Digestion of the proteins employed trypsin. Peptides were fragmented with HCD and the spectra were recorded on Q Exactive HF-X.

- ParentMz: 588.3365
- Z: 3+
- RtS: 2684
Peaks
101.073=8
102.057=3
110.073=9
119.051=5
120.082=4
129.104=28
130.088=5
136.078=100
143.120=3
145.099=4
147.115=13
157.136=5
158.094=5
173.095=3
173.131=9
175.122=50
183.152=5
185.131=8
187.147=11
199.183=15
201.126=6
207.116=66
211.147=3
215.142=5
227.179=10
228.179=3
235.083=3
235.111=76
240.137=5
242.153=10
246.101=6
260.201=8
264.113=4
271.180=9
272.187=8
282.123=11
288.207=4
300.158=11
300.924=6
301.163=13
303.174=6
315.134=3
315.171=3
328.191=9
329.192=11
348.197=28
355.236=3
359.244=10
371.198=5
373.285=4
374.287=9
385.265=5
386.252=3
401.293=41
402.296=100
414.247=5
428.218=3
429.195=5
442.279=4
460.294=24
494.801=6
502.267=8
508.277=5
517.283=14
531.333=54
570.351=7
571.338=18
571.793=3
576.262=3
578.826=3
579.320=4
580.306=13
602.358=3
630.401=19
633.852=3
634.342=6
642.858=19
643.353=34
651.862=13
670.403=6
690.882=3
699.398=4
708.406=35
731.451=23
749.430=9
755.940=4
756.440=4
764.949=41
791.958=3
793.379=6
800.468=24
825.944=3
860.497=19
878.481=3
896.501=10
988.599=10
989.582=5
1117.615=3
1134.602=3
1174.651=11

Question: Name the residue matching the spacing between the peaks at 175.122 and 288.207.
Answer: Observed 113.085, residue mass 113.084, matched to leucine or isoleucine (L/I).

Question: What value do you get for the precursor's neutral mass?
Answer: 1761.988 Da, the result of (m/z minus 1.00728) times 3.

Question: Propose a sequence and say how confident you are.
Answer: YALLQGEKETVATAIR
Estimated confidence: very strong

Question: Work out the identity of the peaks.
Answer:
* 175.122 = y1
* 288.207 = y2
* 359.244 = y3
* 460.294 = y4
* 531.333 = y5
* 630.401 = y6
* 731.451 = y7
* 860.497 = y8
* 988.599 = y9
* 494.801 = y9^2+
* 1174.651 = y11
* 651.862 = y12^2+
* 708.406 = y13^2+
* 764.949 = y14^2+
* 800.468 = y15^2+
* 235.111 = b2
* 348.197 = b3
* 158.094 = y1-NH3
* 271.180 = y2-NH3
* 442.279 = y4-H2O
* 578.826 = y11-H2O^2+
* 579.320 = y11-NH3^2+
* 642.858 = y12-H2O^2+
* 699.398 = y13-H2O^2+
* 755.940 = y14-H2O^2+
* 756.440 = y14-NH3^2+
* 791.958 = y15-NH3^2+
* 643.353 = b12-H2O^2+
* 207.116 = a2
* 145.099 = int AT-CO
* 157.136 = int AL-CO
* 173.095 = int AT
* 173.131 = int TV-CO
* 185.131 = int AL
* 199.183 = int LL-CO
* 201.126 = int TV
* 227.179 = int LL
* 242.153 = int LQ
* 315.134 = int QGE
* 315.171 = int GEK
* 355.236 = int LLQ
* 428.218 = int LQGE
* 101.073 = Imm-Q
* 102.057 = Imm-E
* 136.078 = Imm-Y

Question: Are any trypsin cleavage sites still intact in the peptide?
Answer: Yes, 1; the enzyme did not cut after K8.

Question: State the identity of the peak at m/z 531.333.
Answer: Ion: y5. m/z: 531.333. Corresponds to the last 5 residues (ATAIR), charge 1+.

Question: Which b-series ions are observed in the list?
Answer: b2 and b3.

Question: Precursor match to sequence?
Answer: The error is +14.3 ppm relative to the theoretical m/z of 588.3281.